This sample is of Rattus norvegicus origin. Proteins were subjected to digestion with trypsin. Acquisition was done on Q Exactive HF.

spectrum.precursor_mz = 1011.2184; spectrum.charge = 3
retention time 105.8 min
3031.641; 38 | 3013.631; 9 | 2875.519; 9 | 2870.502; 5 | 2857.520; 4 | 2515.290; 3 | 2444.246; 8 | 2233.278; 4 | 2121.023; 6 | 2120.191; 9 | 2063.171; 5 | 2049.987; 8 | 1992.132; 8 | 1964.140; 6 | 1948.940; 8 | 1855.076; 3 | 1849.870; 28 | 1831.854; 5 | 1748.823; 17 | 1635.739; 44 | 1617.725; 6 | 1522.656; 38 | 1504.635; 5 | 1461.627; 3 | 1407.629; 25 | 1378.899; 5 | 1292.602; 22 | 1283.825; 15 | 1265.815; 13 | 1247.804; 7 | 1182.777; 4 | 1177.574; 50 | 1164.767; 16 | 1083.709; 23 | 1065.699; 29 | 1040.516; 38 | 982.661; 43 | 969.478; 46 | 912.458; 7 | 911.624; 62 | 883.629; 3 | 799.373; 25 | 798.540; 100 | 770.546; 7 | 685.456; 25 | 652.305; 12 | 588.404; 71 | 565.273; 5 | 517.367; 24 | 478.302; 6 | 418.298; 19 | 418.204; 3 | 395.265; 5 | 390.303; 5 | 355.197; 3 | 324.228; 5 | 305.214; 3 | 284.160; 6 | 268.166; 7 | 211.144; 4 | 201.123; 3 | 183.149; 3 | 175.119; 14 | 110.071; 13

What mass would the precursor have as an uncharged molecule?
3030.633 Da, obtained as 3 × (m/z − 1.00728).

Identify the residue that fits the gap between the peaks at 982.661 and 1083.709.
A gap of 101.048 fits threonine (T), residue mass 101.048.

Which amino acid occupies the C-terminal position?
Arginine, i.e. R.

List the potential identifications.
(+304.21)-LVAPLLATVTILDDDHAGIFSFQDR
Chance of being right: 0.99
Close rivals: none

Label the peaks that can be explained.
175.119: y1, 418.204: y3, 565.273: y4, 652.305: y5, 799.373: y6, 912.458: y7, 969.478: y8, 1040.516: y9, 1177.574: y10, 1292.602: y11, 1407.629: y12, 1522.656: y13, 1635.739: y14, 1748.823: y15, 1849.870: y16, 1948.940: y17, 2049.987: y18, 2121.023: y19, 2444.246: y22, 2515.290: y23, 418.298: b1, 517.367: b2, 588.404: b3, 685.456: b4, 798.540: b5, 911.624: b6, 982.661: b7, 1083.709: b8, 1182.777: b9, 1283.825: b10, 1855.076: b15, 1992.132: b16, 2063.171: b17, 2120.191: b18, 2233.278: b19, 2857.520: b24, 1504.635: y13-H2O, 1617.725: y14-H2O, 1831.854: y16-H2O, 1065.699: b8-H2O, 1164.767: b9-H2O, 1265.815: b10-H2O, 1378.899: b11-H2O, 390.303: a1, 770.546: a5, 883.629: a6, 1964.140: a16, 3031.641: precursor, 183.149: int(PL-CO), 201.123: int(TV), 211.144: int(PL), 268.166: int(VAP), 324.228: int(PLL), 395.265: int(APLL), 110.071: imm(H), 305.214: intact tag